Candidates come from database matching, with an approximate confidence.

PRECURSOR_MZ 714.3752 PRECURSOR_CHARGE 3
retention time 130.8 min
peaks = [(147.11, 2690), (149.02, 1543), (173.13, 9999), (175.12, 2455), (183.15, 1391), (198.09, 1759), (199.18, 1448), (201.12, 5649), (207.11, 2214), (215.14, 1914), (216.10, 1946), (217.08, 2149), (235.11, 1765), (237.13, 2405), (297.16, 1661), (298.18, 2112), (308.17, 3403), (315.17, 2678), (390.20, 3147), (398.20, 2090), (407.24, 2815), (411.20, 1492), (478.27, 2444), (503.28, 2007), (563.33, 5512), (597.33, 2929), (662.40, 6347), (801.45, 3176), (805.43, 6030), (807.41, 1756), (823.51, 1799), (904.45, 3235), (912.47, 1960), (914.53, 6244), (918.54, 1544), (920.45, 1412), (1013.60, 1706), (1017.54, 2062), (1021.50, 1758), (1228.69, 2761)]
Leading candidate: VHAVVGVLTDETDPMVTVMK 0.90
Molecular formula: C93H157N23O30S2
Theoretical neutral mass: 2140.0908 Da
Precursor error: +6.0 ppm
Bonds covered: 10 of 19
Measured neutral mass: 2140.104 Da
Residues whose order the peaks leave open: V1-H2, V5-G6, L8-E11, P14-V16, T17-M19
Fragment ions: {"147.11": "y1+", "478.27": "y4+", "805.43": "y7+", "920.45": "y8+", "1021.50": "y9+", "237.13": "b2+", "308.17": "b3+", "407.24": "b4+", "563.33": "b6+", "662.40": "b7+"}

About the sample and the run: Material from Schistosoma mansoni was analysed. The study maps the proteins of the esophagus and gut of adult Schistosoma mansoni to find vaccine candidates targeted by protective immunity. Dissected esophageal fragments and male heads were compared by shotgun proteomics with the posterior third of the male body, used as a reference proteome for relative quantification. Sample conditions: material: male head; time: adult, 45 days after mouse infection; sex: male. Proteolysis: trypsin.